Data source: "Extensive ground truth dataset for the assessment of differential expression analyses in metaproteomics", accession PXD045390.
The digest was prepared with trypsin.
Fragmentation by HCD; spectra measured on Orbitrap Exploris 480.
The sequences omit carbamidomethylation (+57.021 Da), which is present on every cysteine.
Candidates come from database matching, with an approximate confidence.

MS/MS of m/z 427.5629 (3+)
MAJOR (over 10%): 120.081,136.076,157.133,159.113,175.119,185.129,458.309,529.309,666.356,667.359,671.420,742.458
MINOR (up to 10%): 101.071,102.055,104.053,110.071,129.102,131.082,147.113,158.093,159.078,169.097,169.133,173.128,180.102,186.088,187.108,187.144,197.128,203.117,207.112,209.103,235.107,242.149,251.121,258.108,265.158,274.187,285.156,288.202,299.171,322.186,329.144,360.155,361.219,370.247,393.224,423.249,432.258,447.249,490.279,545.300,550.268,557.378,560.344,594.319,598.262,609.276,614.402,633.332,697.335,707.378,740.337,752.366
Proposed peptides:
1. AHIAPFDPAVSR: high
Mods: none
Elemental formula: C58H89N17O16
Calculated mass: 1279.6673 Da
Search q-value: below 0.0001
Measured neutral mass: 1279.667 Da
Ion assignments: imm. H = 110.071 | imm. F = 120.081 | y1-NH3 = 158.093 | y1 = 175.119 | b2 = 209.103 | y5^2 = 265.158 | b3 = 322.186 | y3 = 361.219 | b4 = 393.224 | y4 = 432.258 | b5 = 490.279 | y5 = 529.309 | b7 = 752.366
Looks chimeric with: LAGGVAVIR [z=2] - b2 = 185.129 | b3 = 242.149 | y2 = 288.202 | b4 = 299.171 | y4 = 458.309 | y5 = 557.378 | y6 = 614.402 | y7 = 671.420 | y8 = 742.458